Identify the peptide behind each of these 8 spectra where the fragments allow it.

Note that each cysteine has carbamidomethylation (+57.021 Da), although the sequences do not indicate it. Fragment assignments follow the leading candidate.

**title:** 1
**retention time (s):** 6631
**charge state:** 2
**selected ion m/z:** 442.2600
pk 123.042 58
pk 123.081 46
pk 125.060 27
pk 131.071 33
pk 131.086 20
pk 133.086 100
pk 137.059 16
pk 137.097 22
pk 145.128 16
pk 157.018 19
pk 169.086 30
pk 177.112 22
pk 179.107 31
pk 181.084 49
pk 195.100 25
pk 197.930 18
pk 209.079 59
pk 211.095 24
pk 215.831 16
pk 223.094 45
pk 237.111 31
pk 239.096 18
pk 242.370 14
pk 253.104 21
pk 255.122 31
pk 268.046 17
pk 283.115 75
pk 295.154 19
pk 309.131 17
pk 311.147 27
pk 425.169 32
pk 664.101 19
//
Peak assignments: no assignments
Leading candidate: not identified
Precursor neutral mass: 882.505 Da

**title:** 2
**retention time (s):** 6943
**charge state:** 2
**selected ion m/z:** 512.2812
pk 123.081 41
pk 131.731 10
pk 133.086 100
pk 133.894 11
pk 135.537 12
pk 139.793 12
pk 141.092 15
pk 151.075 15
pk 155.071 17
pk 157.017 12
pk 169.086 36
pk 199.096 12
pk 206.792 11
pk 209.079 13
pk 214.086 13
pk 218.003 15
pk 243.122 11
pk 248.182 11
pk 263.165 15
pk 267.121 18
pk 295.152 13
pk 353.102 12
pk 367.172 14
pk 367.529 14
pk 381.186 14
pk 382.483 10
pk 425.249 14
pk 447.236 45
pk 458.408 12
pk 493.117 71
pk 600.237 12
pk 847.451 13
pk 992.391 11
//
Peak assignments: no assignments
Leading candidate: none found
Precursor neutral mass: 1022.548 Da

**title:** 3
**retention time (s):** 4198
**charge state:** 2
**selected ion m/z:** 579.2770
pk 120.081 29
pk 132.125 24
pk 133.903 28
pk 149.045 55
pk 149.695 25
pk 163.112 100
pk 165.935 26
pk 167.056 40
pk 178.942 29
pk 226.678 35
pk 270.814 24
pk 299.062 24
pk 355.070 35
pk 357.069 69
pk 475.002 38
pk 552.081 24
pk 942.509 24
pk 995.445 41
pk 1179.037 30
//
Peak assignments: no assignments
Leading candidate: unidentified
Precursor neutral mass: 1156.539 Da

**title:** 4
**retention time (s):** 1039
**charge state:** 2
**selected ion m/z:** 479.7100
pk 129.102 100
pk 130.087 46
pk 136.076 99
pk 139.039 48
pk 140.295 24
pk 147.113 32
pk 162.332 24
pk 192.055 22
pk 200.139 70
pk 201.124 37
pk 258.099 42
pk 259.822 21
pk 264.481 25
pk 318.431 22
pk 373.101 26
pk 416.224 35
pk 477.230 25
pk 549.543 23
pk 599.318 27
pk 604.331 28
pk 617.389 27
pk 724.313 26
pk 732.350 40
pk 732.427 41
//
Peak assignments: no assignments
Leading candidate: unknown
Precursor neutral mass: 957.405 Da

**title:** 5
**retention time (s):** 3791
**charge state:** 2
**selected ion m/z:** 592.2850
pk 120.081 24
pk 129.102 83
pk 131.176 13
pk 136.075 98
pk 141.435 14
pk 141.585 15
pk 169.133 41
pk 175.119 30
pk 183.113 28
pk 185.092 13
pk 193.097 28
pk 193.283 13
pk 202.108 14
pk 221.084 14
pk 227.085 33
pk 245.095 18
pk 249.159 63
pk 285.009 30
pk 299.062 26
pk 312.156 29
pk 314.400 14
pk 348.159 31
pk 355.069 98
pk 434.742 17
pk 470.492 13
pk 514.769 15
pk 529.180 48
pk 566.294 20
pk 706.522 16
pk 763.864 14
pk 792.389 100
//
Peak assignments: no assignments
Leading candidate: no peptide assigned
Precursor neutral mass: 1182.555 Da

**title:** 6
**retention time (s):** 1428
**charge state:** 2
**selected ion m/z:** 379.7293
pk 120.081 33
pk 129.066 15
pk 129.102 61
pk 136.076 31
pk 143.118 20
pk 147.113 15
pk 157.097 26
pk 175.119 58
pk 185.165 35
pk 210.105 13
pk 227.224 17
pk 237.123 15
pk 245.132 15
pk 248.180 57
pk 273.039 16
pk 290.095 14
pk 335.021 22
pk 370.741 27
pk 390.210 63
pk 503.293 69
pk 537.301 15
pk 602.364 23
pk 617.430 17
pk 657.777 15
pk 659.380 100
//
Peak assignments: y1+ +R = 175.119; y3+ +TN = 390.210; y4+ +I = 503.293; y5+ +V = 602.364; y6+ +G = 659.380; b2+ +VG = 157.097; a2+ = 129.102
Leading candidate: VGVITNR
Confidence in the match: fairly high
Modified residues: none; Elemental formula: C32H59N11O10; Precursor neutral mass: 757.444 Da; Residues the ladder does not order: T5-N6

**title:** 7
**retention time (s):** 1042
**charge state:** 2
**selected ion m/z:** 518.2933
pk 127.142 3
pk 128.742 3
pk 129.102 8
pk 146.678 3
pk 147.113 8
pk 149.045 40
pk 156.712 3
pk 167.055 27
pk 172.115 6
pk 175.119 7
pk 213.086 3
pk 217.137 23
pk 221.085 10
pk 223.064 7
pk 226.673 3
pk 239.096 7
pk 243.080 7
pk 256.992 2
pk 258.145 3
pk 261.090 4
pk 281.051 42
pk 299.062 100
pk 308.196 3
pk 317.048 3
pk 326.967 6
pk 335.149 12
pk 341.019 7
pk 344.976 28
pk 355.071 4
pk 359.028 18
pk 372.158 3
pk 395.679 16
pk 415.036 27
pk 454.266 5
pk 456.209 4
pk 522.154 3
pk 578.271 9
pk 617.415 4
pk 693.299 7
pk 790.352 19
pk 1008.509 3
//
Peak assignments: no assignments
Leading candidate: unknown
Precursor neutral mass: 1034.572 Da

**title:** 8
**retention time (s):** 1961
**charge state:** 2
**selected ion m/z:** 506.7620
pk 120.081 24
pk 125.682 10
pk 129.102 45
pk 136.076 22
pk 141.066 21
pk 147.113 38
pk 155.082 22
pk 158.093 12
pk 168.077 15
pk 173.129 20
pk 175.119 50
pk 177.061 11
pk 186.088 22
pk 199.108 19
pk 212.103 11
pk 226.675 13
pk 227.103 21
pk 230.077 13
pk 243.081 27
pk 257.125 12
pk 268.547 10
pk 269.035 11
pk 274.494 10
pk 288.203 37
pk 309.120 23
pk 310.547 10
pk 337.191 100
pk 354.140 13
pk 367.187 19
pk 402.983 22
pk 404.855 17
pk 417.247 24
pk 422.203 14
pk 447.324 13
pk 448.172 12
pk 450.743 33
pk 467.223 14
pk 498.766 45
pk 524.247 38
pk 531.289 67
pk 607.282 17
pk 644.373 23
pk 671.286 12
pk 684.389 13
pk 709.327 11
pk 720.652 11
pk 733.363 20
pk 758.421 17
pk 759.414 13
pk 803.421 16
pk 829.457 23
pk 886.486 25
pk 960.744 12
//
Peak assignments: y1+ +R = 175.119; y2+ +I = 288.203; y3+ +E = 417.247; y4+ +N = 531.289; y1-NH3+ = 158.093; b2-NH3+ = 199.108
Leading candidate: KSHENEIR
Confidence in the match: medium
Precursor neutral mass: 1011.509 Da

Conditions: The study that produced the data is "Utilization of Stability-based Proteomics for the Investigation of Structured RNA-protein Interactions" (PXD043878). Sampled organism(s): Homo sapiens. Conditions of this sample: strain: LNCaP; material: nuclear lysate. Enzyme used for proteolysis: trypsin. For these measurements the instrument was Orbitrap Exploris 480 and fragmentation was done by HCD.